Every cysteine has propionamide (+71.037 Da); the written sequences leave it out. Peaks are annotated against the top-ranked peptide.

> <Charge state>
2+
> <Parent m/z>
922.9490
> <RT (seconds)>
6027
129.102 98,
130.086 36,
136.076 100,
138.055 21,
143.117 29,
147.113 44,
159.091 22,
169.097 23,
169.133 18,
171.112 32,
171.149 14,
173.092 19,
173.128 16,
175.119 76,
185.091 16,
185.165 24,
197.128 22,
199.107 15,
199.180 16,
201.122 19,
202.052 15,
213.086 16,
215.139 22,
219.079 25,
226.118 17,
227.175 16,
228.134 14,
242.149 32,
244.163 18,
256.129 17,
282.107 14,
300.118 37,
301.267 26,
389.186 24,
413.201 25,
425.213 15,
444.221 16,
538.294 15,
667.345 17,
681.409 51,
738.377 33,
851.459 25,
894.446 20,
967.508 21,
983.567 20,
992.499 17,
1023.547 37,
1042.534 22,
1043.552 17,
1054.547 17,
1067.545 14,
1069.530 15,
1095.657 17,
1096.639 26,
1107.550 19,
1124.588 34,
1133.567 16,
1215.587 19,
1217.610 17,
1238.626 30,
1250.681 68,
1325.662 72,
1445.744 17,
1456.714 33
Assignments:
m/z 175.119: y(1)+
m/z 425.213: y(3)+
m/z 538.294: y(4)+
m/z 667.345: y(5)+
m/z 738.377: y(6)+
m/z 851.459: y(7)+
m/z 1023.547: y(9)+
m/z 1124.588: y(10)+
m/z 1238.626: y(11)+
m/z 1325.662: y(12)+
m/z 1456.714: y(13)+
m/z 171.112: b(2)+
m/z 242.149: b(3)+
m/z 389.186: b(4)+
m/z 1107.550: y(10)-NH3+
m/z 143.117: a(2)+
m/z 136.076: Imm-Y
Top candidate: AVAM(+15.99)MSNTTAIAELYSR
Probability: 0.98
Calculated monoisotopic mass: 1843.8808 Da
Precursor mass error: +1.4 ppm
Explained intensity: 36%
Backbone bonds with an ion: 13 of 16
Protein match: Tubulin/FtsZ 2-layer sandwich domain-containing protein (PANT1444_LOCUS2142, A0A7S0HDG0)
Position in protein: 41-57
Precursor neutral mass: 1843.883 Da
Order not shown by the fragments: A1-V2, T9-A10, Y15-S16

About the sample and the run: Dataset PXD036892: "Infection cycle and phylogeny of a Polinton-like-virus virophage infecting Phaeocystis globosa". Sample conditions: method: Q Exactive HF. The proteins were cleaved with trypsin. For these spectra the fragmentation method was HCD.